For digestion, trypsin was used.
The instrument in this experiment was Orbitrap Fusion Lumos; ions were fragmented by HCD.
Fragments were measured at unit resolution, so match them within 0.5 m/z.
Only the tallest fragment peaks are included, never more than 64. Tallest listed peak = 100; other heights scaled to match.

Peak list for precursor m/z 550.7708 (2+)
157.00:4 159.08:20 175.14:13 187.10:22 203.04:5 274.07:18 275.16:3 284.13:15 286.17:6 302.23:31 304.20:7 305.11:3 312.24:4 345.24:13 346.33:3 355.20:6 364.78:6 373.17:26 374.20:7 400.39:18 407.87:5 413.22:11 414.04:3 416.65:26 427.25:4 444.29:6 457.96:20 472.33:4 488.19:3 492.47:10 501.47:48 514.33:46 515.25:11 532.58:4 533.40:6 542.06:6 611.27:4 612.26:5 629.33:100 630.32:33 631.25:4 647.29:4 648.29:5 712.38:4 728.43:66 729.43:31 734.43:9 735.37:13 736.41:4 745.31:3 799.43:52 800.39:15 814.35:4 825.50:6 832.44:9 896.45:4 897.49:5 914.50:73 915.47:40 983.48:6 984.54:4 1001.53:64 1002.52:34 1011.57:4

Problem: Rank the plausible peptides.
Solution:
  VSDAVDTTHR | 99%

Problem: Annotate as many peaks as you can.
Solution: 175.14 -> y1+ +R, 312.24 -> y2+ +H, 413.22 -> y3+ +T, 514.33 -> y4+ +T, 629.33 -> y5+ +D, 728.43 -> y6+ +V, 364.78 -> y6++, 799.43 -> y7+ +A, 400.39 -> y7++, 914.50 -> y8+ +D, 457.96 -> y8++, 1001.53 -> y9+ +S, 501.47 -> y9++, 187.10 -> b2+ +VS, 302.23 -> b3+ +D, 373.17 -> b4+ +A, 472.33 -> b5+ +V, 611.27 -> y5-H2O+, 612.26 -> y5-NH3+, 896.45 -> y8-H2O+, 897.49 -> y8-NH3+, 983.48 -> y9-H2O+, 492.47 -> y9-H2O++, 284.13 -> b3-H2O+, 355.20 -> b4-H2O+, 159.08 -> a2+, 274.07 -> a3+, 345.24 -> a4+, 444.29 -> a5+, 374.20 -> b4+ 13C, 414.04 -> y3+ 13C, 515.25 -> y4+ 13C, 630.32 -> y5+ 13C, 729.43 -> y6+ 13C, 800.39 -> y7+ 13C, 915.47 -> y8+ 13C, 1002.52 -> y9+ 13C

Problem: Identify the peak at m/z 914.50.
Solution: At m/z 914.50: y8+, corresponding to the last 8 residues (DAVDTTHR), charge 1+.

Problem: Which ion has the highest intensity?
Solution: Peak at m/z 629.33, assigned y5+: the last 5 residues (DTTHR), charge 1+.